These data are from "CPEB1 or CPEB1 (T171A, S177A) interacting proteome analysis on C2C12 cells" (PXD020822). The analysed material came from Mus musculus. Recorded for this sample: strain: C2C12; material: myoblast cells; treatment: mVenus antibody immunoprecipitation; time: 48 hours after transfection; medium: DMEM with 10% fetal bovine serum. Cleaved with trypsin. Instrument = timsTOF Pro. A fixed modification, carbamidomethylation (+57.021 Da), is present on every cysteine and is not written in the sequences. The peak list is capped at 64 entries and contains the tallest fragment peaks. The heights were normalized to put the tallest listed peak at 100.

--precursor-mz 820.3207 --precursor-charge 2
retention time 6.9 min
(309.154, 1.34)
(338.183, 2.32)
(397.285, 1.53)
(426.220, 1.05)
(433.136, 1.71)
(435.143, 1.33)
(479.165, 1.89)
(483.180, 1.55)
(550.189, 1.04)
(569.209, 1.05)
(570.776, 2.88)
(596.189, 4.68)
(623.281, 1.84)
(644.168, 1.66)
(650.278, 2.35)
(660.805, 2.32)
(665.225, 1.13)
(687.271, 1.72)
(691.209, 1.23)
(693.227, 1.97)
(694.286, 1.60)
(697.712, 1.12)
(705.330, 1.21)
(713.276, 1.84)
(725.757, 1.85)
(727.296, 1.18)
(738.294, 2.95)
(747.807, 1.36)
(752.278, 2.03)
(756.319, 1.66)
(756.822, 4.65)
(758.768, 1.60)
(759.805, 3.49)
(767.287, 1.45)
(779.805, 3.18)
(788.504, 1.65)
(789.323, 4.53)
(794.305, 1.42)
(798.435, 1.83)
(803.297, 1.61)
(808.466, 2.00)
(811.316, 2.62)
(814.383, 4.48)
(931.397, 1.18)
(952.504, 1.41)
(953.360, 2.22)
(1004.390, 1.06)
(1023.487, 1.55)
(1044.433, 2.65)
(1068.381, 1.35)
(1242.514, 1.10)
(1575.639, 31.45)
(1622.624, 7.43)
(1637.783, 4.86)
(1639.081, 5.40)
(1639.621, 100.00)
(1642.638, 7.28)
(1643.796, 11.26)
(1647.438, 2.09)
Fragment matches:
y2	338.183
b3	433.136
y5	687.271
parent-H2O 2+	811.316
b7	953.360
b8-CH4SO	1004.390
y8	1044.433
b8	1068.381
parent	1639.621
Candidate: [Acetyl]-M[Oxidation]QDYNKDDM[Oxidation]SYR, 0.90
Molecular formula: C66H98N18O27S2; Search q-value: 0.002; Source protein: LIM domain only 7 (Lmo7, A0AAQ4VMW3); Residues: 234-245